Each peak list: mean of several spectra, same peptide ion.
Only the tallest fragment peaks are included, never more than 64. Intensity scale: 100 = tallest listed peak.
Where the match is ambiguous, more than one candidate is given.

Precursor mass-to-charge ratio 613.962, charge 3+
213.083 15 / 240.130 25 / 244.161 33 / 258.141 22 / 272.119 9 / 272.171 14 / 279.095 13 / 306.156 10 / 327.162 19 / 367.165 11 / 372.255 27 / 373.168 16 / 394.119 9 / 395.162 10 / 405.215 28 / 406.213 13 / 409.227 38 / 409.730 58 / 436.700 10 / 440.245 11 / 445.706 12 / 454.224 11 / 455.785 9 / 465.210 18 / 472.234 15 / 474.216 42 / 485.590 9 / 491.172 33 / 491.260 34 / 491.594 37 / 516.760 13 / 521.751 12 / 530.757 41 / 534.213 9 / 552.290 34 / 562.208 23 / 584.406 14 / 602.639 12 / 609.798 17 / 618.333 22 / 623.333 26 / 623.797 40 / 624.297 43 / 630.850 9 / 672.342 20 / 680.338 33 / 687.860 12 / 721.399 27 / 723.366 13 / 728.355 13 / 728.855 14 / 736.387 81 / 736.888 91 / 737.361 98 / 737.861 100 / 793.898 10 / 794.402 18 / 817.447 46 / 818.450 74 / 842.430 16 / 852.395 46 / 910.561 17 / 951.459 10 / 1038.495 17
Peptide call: GVDTVAC[+57.0215]VSVNDAFVMR (90%)
Modifications: carbamidomethylation on C7
Elemental formula: C77H126N22O26S2
Calculated mass: 1838.8655 Da
Bonds covered: 9 of 16
Peaks accounted for: 306.156 [y2 +MR], 552.290 [y4 +FV], 623.333 [y5 +A], 852.395 [y7 +ND], 951.459 [y8 +V], 1038.495 [y9 +S], 272.119 [b3 +GVD], 373.168 [b4 +T], 472.234 [b5 +V], 454.224 [b5-H2O]

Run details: Sample origin: Zea mays. The peptide ions were fragmented by CID.